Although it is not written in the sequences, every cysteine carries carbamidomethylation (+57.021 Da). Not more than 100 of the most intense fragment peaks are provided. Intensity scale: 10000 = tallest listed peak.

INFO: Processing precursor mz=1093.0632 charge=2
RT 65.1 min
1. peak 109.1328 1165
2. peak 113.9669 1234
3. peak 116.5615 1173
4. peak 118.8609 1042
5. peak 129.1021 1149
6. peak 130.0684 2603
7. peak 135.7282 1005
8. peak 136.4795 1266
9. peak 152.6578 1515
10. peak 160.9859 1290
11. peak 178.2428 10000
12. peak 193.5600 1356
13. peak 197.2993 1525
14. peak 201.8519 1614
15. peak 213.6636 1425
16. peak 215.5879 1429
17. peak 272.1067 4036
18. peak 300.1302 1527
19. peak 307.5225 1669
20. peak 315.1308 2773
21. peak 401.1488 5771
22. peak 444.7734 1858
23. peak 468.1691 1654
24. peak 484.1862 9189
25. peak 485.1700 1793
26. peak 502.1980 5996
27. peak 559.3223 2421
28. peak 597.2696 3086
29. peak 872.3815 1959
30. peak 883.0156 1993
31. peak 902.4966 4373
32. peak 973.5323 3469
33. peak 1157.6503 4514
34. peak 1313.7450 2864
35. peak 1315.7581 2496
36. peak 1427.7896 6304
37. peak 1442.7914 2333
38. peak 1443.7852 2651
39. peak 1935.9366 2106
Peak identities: 484.1862 (b4-H2O), 502.1980 (b4), 401.1488 (b3), 1157.6503 (y11), 902.4966 (y8), 272.1067 (b2), 973.5323 (y9), 597.2696 (b5-H2O), 1313.7450 (y13), 315.1308 (QEG internal), 1443.7852 (y14 13C), 130.0684 (a1), 559.3223 (y5), 1442.7914 (y14), 872.3815 (b7), 485.1700 (b4-NH3), 300.1302 (NNA internal), 129.1021 (y1-H2O)
Match: [Delta:H(2)C(2)]-MNETLQEGVALATEINNALK (uncertain)

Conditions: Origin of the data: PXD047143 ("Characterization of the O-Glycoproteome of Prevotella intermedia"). Sample from Prevotella intermedia ATCC 25611 = DSM 20706. Recorded for this sample: strain: ATCC 25611. Digested with trypsin. The instrument was Orbitrap Fusion Lumos, and the fragmentation method was HCD.